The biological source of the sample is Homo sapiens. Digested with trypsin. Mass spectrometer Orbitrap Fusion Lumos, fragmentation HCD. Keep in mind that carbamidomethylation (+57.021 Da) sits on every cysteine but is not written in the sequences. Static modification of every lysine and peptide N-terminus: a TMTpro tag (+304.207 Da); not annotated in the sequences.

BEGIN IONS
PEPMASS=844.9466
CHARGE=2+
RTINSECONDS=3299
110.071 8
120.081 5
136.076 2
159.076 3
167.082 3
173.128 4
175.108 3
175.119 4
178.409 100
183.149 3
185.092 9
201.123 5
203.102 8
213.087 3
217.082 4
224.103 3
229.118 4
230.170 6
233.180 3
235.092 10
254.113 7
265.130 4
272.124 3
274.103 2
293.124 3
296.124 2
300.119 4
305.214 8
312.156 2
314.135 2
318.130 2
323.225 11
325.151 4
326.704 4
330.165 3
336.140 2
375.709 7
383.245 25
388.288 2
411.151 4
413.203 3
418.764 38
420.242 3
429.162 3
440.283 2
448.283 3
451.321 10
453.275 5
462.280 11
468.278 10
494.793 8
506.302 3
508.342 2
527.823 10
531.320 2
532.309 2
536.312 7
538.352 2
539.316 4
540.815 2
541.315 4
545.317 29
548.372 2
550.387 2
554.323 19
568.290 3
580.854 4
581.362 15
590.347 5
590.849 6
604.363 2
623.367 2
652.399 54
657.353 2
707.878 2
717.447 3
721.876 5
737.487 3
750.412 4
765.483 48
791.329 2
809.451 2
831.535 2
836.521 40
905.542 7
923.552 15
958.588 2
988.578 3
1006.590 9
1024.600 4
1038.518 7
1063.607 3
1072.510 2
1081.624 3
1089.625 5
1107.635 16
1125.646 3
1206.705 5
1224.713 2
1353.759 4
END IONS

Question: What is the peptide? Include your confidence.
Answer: YIAIASTTVETTD
Certainty: 0.99
Alternatives: none found

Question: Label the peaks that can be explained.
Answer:
* 235.092 = y(2)
* 336.140 = y(3)
* 468.278 = b(1)
* 581.362 = b(2)
* 652.399 = b(3)
* 765.483 = b(4)
* 836.521 = b(5)
* 923.552 = b(6)
* 1024.600 = b(7)
* 1125.646 = b(8)
* 1224.713 = b(9)
* 1353.759 = b(10)
* 217.082 = y(2)-H2O
* 318.130 = y(3)-H2O
* 905.542 = b(6)-H2O
* 1006.590 = b(7)-H2O
* 1107.635 = b(8)-H2O
* 1206.705 = b(9)-H2O
* 440.283 = a(1)
* 737.487 = a(4)
* 312.156 = internal TVE-H2O
* 330.165 = internal TVE
* 136.076 = imm. Y
* 305.214 = whole tag

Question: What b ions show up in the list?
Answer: b1, b2, b3, b4, b5, b6, b7, b8, b9 and b10.

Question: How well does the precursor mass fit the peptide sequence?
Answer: Calc. m/z 844.9493, error -3.2 ppm.

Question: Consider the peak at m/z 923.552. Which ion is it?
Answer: m/z 923.552 corresponds to b(6), i.e. the first 6 residues (YIAIAS), charge 1+.

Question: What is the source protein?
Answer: Rab GDP dissociation inhibitor alpha (GDI1, P31150), residues 349 to 361.